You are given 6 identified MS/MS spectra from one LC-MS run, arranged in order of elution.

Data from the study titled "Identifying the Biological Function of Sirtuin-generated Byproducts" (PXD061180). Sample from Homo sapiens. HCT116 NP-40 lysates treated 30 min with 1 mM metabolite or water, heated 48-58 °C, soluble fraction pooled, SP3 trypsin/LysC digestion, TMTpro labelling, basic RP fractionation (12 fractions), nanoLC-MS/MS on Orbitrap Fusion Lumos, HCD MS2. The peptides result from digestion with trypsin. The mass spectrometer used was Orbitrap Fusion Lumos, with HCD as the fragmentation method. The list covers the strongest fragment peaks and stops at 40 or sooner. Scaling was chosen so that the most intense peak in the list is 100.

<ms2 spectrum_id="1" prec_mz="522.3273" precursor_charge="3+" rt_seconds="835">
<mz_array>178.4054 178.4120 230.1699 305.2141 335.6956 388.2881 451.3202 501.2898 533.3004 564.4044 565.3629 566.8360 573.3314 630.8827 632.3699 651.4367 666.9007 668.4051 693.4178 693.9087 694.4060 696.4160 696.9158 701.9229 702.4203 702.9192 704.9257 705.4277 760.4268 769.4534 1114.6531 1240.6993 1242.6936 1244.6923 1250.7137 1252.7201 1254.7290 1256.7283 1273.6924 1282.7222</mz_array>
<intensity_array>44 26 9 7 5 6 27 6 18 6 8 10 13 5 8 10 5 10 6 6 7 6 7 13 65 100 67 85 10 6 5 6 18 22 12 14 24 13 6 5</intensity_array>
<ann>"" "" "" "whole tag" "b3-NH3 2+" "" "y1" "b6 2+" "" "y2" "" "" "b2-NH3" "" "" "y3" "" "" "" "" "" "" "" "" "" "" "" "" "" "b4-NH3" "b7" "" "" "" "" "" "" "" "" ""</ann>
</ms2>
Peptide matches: {"(+304.21)-ERPVQSLK(+304.21)": "probable, 90%"}
Mods: a TMTpro tag on the N-terminus and a TMTpro tag on K8
Mass error: +0.4 ppm
Residues the ladder does not order: E1-Q5

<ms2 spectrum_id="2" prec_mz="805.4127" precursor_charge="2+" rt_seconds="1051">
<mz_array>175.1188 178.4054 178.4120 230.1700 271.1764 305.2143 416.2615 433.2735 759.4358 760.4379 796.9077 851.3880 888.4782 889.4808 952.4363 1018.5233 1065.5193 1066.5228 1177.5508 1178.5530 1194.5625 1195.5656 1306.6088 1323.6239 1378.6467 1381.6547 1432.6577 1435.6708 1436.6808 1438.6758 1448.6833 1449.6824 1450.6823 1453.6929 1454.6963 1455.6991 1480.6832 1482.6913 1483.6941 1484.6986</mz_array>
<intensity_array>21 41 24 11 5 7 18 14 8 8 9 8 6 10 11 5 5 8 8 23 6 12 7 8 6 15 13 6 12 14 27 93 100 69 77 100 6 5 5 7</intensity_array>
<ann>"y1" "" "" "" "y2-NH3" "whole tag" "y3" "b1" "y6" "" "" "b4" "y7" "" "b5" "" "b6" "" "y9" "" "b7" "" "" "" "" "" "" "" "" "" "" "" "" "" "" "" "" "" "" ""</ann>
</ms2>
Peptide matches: {"(+304.21)-QC(+57.02)EETIEQLR": "probable, 90%"}
Mods: a TMTpro tag on the N-terminus and carbamidomethylation on C2
Mass error: +0.4 ppm
Residues the ladder does not order: C2-E3, Q8-L9

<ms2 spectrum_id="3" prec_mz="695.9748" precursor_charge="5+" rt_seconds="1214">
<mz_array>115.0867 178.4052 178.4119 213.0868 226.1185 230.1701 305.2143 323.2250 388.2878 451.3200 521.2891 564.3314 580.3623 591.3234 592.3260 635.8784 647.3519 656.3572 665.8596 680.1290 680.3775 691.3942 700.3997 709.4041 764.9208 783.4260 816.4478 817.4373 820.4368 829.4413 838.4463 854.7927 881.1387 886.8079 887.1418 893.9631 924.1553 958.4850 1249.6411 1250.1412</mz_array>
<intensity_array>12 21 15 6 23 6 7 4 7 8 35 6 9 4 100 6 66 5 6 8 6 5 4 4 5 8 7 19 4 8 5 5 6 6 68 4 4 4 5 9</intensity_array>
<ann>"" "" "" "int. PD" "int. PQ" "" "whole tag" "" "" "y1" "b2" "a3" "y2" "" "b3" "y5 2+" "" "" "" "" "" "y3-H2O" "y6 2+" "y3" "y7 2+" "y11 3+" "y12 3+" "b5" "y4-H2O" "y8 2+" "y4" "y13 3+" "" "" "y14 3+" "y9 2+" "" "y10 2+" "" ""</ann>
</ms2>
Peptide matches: {"(+304.21)-TDAPQPDVK(+304.21)EEEEEK(+304.21)EEEK(+304.21)": "secure, 99%"}
Mods: a TMTpro tag on the N-terminus, a TMTpro tag on K9, a TMTpro tag on K15 and a TMTpro tag on K19
Mass error: +0.5 ppm
Residues the ladder does not order: T1-D2, P4-Q5

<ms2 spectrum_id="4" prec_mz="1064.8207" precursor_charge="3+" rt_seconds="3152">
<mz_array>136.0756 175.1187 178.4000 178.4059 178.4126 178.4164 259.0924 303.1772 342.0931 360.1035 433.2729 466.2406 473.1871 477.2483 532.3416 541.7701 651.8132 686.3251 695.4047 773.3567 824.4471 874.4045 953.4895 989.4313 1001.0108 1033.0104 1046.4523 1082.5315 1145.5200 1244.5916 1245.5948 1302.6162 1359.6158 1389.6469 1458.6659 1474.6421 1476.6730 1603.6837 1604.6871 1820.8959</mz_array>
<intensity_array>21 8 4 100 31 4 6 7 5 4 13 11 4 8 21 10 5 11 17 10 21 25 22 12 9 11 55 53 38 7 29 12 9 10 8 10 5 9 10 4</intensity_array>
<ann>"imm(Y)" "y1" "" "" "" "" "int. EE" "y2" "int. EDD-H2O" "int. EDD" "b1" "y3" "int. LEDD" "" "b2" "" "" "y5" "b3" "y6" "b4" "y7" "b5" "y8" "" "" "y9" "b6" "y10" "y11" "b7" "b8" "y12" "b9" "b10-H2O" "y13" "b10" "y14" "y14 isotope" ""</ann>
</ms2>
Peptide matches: {"(+304.21)-QVYEEEYGSSLEDDVVGDTSGYYQR": "secure, 99%"}
Mods: a TMTpro tag on the N-terminus
Mass error: +0.7 ppm
Residues the ladder does not order: G21-Y22

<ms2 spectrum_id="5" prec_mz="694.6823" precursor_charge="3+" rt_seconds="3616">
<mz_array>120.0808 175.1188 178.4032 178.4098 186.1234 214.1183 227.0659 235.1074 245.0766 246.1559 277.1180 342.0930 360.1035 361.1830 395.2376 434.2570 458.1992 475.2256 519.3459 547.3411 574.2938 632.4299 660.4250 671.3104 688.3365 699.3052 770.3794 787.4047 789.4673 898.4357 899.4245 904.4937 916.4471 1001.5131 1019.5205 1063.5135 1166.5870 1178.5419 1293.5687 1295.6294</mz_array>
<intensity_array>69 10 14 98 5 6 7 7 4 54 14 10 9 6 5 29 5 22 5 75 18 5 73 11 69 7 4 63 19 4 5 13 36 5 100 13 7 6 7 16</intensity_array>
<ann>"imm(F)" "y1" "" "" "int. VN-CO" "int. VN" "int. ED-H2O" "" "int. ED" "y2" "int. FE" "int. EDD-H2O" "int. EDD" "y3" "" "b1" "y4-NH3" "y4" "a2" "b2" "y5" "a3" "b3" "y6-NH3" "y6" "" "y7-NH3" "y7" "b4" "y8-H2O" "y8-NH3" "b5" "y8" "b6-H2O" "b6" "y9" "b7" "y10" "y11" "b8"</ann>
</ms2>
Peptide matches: {"(+304.21)-ELIEDDFEVNVNDAR": "secure, 99%"}
Mods: a TMTpro tag on the N-terminus
Mass error: +0.6 ppm
Residues the ladder does not order: none

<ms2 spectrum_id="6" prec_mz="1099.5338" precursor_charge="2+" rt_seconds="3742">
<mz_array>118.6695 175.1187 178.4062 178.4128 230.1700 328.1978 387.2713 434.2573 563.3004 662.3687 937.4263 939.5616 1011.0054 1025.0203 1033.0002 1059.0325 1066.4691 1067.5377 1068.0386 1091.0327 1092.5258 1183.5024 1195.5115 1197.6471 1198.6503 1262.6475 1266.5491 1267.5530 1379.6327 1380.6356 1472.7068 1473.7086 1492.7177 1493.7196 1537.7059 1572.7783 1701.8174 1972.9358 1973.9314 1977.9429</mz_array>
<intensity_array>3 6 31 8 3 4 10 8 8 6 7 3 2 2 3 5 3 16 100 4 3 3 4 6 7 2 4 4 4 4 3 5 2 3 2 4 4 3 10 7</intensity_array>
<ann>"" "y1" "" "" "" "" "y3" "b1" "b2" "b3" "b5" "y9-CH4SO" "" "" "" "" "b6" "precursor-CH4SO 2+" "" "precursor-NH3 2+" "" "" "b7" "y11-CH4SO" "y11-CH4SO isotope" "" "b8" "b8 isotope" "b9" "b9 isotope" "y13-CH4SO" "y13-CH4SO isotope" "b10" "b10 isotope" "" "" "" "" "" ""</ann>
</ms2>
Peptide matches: {"(+304.21)-EEVC(+57.02)DEEALLGM(+15.99)DLVR": "secure, 99%"}
Mods: a TMTpro tag on the N-terminus, carbamidomethylation on C4 and oxidation on M12
Mass error: -1.7 ppm
Residues the ladder does not order: C4-D5, G11-D13, L14-V15